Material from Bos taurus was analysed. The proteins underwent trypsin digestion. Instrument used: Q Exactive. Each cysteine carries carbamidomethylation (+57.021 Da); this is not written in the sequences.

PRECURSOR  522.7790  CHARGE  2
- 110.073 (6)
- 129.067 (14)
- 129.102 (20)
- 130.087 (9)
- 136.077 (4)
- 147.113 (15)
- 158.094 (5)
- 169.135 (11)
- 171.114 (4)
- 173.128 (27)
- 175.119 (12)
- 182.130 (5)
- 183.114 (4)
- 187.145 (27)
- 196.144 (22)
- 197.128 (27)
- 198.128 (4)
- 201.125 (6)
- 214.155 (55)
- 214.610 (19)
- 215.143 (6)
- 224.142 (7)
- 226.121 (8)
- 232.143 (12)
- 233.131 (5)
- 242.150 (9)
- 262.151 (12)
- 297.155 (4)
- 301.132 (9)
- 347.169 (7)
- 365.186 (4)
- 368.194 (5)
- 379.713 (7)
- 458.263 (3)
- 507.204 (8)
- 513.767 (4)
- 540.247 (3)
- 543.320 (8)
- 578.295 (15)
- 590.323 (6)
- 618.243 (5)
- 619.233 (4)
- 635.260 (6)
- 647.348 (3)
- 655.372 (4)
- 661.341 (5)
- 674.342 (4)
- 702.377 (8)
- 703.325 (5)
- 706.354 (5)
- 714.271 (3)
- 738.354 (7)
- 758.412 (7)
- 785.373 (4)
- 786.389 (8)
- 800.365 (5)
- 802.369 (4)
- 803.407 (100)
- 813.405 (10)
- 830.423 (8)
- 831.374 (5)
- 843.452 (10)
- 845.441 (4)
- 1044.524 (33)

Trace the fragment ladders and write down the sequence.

The neutral mass calculated from the precursor m/z 522.7790 and charge 2+ is 1043.543 Da.

Here is the y series, read from the C-terminus and starting from water plus a proton (19.018):
y1 147.113: +128.095 = K
y3 365.186: +218.073 = tentatively A + M(+15.99), or M + S, order unknown
y? 578.295: +213.109 = tentatively G + R, or N + V, order unknown
y? 706.354: +128.059 = Q
y? 803.407: +97.053 = P
Spacing between the final y ion and MH+: 241.14 = tentatively L/I + Q, order unknown

These singly charged ions give only part of the sequence: <241.14>PQ<213.109><218.073>K.

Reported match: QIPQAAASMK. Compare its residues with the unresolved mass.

- QI: calculated 241.143, observed 241.14
- AAA: calculated 213.111, observed 213.109
- SM: calculated 218.073, observed 218.073
Whole peptide: calculated 1043.543 Da, measured 1043.543.

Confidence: 0.99
Assigned peaks: 803.41 (y8), 214.16 (a2), 129.10 (y1-H2O), 578.30 (y6), 147.11 (y1), 242.15 (b2), 130.09 (y1-NH3), 224.14 (b2-H2O), 706.35 (y7), 368.19 (internal-PQAA), 365.19 (y3), 297.16 (internal-PQA)